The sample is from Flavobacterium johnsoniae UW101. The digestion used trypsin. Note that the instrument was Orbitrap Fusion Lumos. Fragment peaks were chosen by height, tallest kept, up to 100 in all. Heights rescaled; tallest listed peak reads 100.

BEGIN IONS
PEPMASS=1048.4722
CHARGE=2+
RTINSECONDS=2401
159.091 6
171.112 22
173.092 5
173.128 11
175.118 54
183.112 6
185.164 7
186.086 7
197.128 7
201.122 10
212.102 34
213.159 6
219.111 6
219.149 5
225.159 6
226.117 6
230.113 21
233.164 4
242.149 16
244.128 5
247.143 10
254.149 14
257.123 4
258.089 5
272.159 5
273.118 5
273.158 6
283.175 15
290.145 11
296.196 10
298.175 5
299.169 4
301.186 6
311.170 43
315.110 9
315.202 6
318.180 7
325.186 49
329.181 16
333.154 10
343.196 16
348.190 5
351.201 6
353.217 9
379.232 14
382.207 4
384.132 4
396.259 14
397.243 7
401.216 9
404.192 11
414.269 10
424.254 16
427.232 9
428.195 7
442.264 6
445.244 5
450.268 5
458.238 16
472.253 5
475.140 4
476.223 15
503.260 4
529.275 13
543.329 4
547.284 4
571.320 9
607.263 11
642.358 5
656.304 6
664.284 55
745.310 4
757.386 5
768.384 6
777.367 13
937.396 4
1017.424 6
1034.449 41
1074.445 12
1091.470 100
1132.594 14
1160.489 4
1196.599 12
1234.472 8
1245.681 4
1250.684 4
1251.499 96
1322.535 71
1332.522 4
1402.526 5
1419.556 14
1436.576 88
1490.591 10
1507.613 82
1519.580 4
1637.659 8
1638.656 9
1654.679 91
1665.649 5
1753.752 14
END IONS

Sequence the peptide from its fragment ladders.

Precursor (2+) at m/z 1048.4722: neutral mass 2094.930 Da.

We read the y series from the C-terminus, starting from water plus a proton (19.018):
y1 175.118: +156.100 = R
y2 290.145: +115.027 = D
y3 476.223: +186.078 = W
y4 607.263: +131.040 = M
y5 664.284: +57.021 = G
y6 777.367: +113.083 = L/I
y7 937.396: +160.029 = C(+57.02)
y8 1034.449: +97.053 = P
y9 1091.470: +57.021 = G
y10 1251.499: +160.029 = C(+57.02)
y11 1322.535: +71.036 = A
y12 1436.576: +114.041 = N
y13 1507.613: +71.037 = A
y14 1654.679: +147.066 = F
y15 1753.752: +99.073 = V
Interval from the last y ion to the full peptide (MH+): 342.19 = a gap that fits R + W (order open)

b ladder from the N-terminus, baseline proton = 1.007:
b2 171.112: +170.105 = a gap that fits A + V, or G + L/I (order open)
b3 242.149: +71.037 = A
b4 343.196: +101.047 = T
b5 442.264: +99.068 = V

Result: (170.105 Da)ATVFANAC[Carbamidomethyl]GPC[Carbamidomethyl]LGMWDR, incomplete where a mass is shown. I and L are not distinguished.

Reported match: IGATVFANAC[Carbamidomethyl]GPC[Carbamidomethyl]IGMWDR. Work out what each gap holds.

The gap of 170.105 is IG, calculated 170.106.
Total: 2094.944 Da calculated, 2094.930 Da from the precursor.

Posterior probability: 0.99
Interpreted peaks: imm. W (159.091); b2 (171.112); int(AT) (173.092); int(TV-CO) (173.128); y1 (175.118); int(TV-H2O) (183.112); int(AN) (186.086); int(TV) (201.122); int(GAT-H2O) (212.102); int(FA) (219.111); int(VF-CO) (219.149); int(GAT) (230.113); b3 (242.149); int(VF) (247.143); int(ATV-H2O) (254.149); int(ANA) (257.123); int(PC[Carbamidomethyl]) (258.089); int(ATV) (272.159); y2-NH3 (273.118); y2 (290.145); int(C[Carbamidomethyl]GP) (315.110); a4 (315.202); int(VFA) (318.180); b4-H2O (325.186); int(GATV) (329.181); int(FAN) (333.154); b4 (343.196); int(TVF) (348.190); int(FANA) (404.192); a5 (414.269); b5-H2O (424.254); int(GPC[Carbamidomethyl]I) (428.195); b5 (442.264); int(C[Carbamidomethyl]GPC[Carbamidomethyl]) (475.140); y3 (476.223); b6-H2O (571.320); y4 (607.263); b7-H2O (642.358); y5 (664.284); y13-H2O++ (745.310); b8-NH3 (757.386); y6 (777.367); y7 (937.396); y8-NH3 (1017.424); y8 (1034.449); y9-NH3 (1074.445); y9 (1091.470); y10-NH3 (1234.472); y10 (1251.499); y11 (1322.535); y12-NH3 (1419.556); y12 (1436.576); y13-NH3 (1490.591); y13 (1507.613); y14-NH3 (1637.659); y14-NH3 M+1 (1638.656); y14 (1654.679); y15 (1753.752)